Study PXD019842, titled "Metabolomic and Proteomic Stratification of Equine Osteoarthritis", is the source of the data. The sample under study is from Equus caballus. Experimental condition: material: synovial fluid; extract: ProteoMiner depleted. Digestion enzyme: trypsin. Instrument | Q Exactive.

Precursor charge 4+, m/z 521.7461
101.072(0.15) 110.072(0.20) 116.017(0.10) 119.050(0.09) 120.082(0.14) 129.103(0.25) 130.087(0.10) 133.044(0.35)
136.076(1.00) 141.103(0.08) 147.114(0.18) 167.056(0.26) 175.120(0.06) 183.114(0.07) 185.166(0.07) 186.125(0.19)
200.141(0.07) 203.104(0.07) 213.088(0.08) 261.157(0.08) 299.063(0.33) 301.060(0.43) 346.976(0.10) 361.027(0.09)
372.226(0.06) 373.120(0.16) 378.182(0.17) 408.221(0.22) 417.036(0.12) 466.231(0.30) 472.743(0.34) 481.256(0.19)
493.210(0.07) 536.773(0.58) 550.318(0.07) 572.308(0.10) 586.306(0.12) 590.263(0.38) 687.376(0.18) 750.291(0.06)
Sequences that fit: {"RFVFHQEQVYC(+57.02)PDC(+57.02)AK": "99%"}
Elemental formula: C92H134N26O26S2
Calculated mass: 2082.9404 Da
Precursor mass error: +7.1 ppm
Share of listed intensity explained: 64%
Bonds covered: 11 of 15
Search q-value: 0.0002
From protein: Four and a half LIM domains protein 1 (FHL1, A0A9L0R1E1)
Taxon: Equus caballus
Order not fixed by the main ion series: R1-F4, C14-A15
Interpreted peaks: 136.076 (imm(Y)); 536.773 (b8^2); 590.263 (y5); 133.044 (imm(C(cam))); 472.743 (b7^2); 129.103 (y1-H2O); 408.221 (b6^2); 110.072 (imm(H)); 147.114 (y1); 687.376 (b5); 378.182 (y3); 373.120 (C(+57.02)PD internal); 101.072 (imm(Q)); 120.082 (imm(F)); 586.306 (b9^2); 130.087 (y1-NH3); 213.088 (PD internal); 200.141 (y2-H2O); 493.210 (y4); 550.318 (b4); 750.291 (y6)